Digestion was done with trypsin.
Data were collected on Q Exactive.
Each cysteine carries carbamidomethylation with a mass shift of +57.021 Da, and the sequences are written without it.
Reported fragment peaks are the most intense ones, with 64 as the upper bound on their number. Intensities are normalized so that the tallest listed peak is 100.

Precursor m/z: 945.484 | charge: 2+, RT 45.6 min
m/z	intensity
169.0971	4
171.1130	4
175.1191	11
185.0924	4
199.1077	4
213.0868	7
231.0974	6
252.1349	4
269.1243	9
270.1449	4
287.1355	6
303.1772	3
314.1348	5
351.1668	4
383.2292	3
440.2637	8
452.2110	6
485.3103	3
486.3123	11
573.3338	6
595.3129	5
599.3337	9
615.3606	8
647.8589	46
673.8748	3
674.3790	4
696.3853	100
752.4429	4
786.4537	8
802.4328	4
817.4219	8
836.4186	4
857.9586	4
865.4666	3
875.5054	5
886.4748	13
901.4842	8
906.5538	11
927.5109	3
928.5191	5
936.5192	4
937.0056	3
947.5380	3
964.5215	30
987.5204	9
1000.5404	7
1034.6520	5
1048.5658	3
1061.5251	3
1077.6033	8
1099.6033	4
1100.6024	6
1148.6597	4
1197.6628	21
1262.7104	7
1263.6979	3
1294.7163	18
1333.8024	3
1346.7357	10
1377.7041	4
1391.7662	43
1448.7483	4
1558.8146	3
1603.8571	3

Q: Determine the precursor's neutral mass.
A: 1888.953 Da, which is the difference m/z − 1.00728 multiplied by 2.

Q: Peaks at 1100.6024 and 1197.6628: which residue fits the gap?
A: The interval measures 97.0604 and matches proline (P), residue mass 97.0528.

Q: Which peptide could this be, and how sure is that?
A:
  ASQPDPPPLTGVDNVVGAR (prob. 90%)

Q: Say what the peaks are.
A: 175.12: y1 | 185.09: PD-CO internal | 213.09: PD internal | 269.12: b3-H2O | 287.14: b3 | 303.18: y3 | 599.33: y12 2+ | 615.36: y6 | 647.86: y13 2+ | 696.39: y14 2+ | 802.43: y16 2+ | 886.47: y9 | 987.52: y10 | 1061.53: b11 | 1100.60: y11 | 1197.66: y12 | 1294.72: y13 | 1391.77: y14 | 1603.86: y16

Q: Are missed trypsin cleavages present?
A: None were missed.

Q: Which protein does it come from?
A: Translocation protein TolB (FRAAL5628, Q0RE51), residues 287 to 305.

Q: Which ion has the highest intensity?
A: m/z 696.3853, ion y14 2+, the last 14 residues (PPPLTGVDNVVGAR), charge 2+.